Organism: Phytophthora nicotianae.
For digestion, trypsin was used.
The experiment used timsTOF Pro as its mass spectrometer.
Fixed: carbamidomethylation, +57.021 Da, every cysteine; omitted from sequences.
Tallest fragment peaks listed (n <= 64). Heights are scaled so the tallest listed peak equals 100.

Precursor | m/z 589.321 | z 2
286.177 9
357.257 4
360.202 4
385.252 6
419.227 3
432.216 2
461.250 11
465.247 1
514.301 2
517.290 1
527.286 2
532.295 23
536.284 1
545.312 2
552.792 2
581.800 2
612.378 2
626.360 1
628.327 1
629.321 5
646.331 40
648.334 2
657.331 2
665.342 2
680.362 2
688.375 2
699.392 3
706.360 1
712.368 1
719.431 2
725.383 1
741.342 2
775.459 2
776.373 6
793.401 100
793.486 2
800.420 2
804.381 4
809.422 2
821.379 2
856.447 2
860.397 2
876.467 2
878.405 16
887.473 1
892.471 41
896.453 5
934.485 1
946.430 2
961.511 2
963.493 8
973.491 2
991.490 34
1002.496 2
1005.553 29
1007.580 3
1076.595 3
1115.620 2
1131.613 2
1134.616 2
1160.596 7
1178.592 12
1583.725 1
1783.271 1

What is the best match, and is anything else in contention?
TALVFNATGAGR
How sure: 0.99

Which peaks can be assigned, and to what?
286.177	b3
360.202	y4
461.250	y5
514.301	b5-H2O
628.327	y7-H2O
646.331	y7
699.392	b7-H2O
776.373	y8-NH3
793.401	y8
892.471	y9
1005.553	y10
1076.595	y11

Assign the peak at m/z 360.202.
m/z 360.202, ion y4, the last 4 residues (GAGR), charge 1+.

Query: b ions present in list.
b3.

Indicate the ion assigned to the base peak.
m/z 793.401 is y8: the last 8 residues (FNATGAGR), charge 1+.

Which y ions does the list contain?
y4, y5, y7, y8, y9, y10 and y11.